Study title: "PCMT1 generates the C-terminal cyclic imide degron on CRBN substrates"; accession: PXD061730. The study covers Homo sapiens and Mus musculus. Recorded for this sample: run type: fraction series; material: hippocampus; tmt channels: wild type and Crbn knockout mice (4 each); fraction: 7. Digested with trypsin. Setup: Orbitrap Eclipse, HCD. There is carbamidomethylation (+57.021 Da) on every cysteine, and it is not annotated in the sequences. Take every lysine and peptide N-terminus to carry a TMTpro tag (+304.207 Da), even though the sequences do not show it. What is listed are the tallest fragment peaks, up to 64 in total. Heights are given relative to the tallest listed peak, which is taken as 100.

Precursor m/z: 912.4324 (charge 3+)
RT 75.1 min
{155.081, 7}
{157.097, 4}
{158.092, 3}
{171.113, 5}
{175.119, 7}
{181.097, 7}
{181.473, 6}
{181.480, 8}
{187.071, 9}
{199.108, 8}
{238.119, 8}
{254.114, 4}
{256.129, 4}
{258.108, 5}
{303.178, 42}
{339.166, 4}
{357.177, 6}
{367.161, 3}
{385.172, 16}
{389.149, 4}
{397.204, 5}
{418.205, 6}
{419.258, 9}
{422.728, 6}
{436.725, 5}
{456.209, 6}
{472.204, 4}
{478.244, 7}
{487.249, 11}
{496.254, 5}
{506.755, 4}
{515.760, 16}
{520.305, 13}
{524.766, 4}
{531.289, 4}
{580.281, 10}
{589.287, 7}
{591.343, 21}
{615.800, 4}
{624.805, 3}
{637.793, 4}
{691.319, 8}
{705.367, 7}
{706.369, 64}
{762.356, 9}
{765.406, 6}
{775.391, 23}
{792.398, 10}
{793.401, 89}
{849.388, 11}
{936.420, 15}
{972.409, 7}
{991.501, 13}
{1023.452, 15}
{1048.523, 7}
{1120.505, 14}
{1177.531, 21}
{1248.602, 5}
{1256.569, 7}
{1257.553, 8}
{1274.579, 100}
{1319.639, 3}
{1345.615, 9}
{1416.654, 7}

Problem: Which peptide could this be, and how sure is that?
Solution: NTADSPTGEAAAAPGPSSSACLDAGR (confident, 99%)

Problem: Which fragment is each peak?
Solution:
175.119  y1
303.178  y3
418.205  y4
531.289  y5
691.319  y6
762.356  y7
849.388  y8
936.420  y9
1023.452  y10
1120.505  y11
1177.531  y12
1274.579  y13
637.793  y13++
1345.615  y14
1416.654  y15
419.258  b1
520.305  b2
591.343  b3
706.369  b4
793.401  b5
991.501  b7
1048.523  b8
1248.602  b10
1319.639  b11
158.092  y1-NH3
1256.569  y13-H2O
1257.553  y13-NH3
775.391  b5-H2O
765.406  a5
155.081  internal PG
171.113  internal PT-CO
181.097  internal PT-H2O
187.071  internal AD
199.108  internal PT
238.119  internal PTG-H2O
256.129  internal PTG
258.108  internal GEA
339.166  internal PGPS
357.177  internal LDAG
385.172  internal PTGE
389.149  internal CLD
456.209  internal PTGEA